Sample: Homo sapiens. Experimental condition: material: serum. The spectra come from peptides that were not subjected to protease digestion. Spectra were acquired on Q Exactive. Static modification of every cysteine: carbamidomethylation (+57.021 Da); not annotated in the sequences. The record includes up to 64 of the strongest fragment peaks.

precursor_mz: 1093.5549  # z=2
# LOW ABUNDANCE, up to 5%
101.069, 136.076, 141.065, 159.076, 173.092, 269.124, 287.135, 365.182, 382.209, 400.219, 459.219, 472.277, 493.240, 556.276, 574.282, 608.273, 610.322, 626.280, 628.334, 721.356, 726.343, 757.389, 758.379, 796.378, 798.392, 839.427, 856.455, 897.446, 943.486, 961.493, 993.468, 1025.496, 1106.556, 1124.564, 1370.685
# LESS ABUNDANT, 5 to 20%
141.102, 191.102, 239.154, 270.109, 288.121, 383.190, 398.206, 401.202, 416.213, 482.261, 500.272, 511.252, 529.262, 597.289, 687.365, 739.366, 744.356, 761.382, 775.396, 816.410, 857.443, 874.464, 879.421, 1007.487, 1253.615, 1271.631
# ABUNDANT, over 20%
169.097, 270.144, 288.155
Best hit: GTELVNFLSYFVELGTQPAT [0.99]
Formula: C101H152N22O32
Theoretical neutral mass: 2185.0943 Da
Precursor mass error: +0.4 ppm
Matched intensity: 80%
Cleavages seen: 15 of 19
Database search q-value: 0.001
Protein match: Apolipoprotein A-II (APOA2, P02652)
Protein positions: 80-99
Species: Homo sapiens
Neutral mass: 2185.095 Da
Interpreted peaks: y3 (288.155); int(PA) (169.097); y3-H2O (270.144); int(PA-CO) (141.102); b4 (401.202); y4 (416.213); b3 (288.121); y2 (191.102); y7 (687.365); y4-H2O (398.206); b8-NH3 (857.443); b5 (500.272); b7 (761.382); b7-NH3 (744.356); int(FLSY) (511.252); b3-H2O (270.109); b8 (874.464); y8 (816.410); b4-H2O (383.190); b5-H2O (482.261); b6-NH3 (597.289); b11-H2O (1253.615); b11 (1271.631); y2-H2O (173.092); b10 (1124.564); a5 (472.277); b9-H2O (943.486); b8-H2O (856.455); y6-H2O (556.276); int(LGTQ) (400.219); Y immonium (136.076); int(GTQ-H2O) (269.124); y6 (574.282); b10-H2O (1106.556); b9 (961.493); b2-H2O (141.065); b2 (159.076); Q immonium (101.069); b12 (1370.685); int(GTQ) (287.135); y8-H2O (798.392)